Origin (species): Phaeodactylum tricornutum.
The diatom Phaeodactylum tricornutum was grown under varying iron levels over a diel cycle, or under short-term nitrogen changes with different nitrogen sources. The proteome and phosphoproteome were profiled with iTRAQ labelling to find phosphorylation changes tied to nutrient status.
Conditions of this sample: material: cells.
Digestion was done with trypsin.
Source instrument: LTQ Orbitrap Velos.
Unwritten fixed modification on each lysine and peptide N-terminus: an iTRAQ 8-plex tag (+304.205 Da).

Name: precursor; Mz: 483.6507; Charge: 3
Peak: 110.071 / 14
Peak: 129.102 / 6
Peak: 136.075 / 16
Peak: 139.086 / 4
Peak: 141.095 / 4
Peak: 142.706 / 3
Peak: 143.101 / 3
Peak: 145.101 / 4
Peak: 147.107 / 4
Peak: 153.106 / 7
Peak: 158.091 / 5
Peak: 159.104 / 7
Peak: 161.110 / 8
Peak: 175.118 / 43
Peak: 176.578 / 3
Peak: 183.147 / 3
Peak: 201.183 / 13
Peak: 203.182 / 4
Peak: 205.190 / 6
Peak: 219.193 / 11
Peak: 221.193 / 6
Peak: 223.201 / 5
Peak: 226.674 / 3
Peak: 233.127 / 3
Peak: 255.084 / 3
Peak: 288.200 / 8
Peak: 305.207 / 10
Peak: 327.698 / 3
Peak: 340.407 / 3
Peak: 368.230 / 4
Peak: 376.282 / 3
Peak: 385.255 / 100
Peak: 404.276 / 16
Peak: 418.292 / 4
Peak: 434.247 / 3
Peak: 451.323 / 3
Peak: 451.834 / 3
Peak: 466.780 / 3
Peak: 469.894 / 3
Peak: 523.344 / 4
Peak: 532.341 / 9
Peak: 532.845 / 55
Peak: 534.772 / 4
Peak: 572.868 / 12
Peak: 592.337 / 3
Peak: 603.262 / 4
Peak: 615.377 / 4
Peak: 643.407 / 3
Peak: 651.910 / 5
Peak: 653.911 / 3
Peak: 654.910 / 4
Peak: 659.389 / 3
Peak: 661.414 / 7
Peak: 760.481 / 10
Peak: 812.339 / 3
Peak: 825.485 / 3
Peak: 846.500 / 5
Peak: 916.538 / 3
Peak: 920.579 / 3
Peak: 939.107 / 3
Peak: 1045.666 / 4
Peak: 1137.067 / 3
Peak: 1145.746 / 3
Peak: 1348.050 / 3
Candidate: VLKDPIR
Certainty: moderate
Ions assigned: y3 385.255 | b4 2+ 532.845 | y1 175.118 | b1 404.276 | b5-NH3 2+ 572.868 | y2 288.200 | int. LKD 661.414 | y1-NH3 158.091 | y3-NH3 368.230 | y6 2+ 523.344 | y6 1045.666 | a1 376.282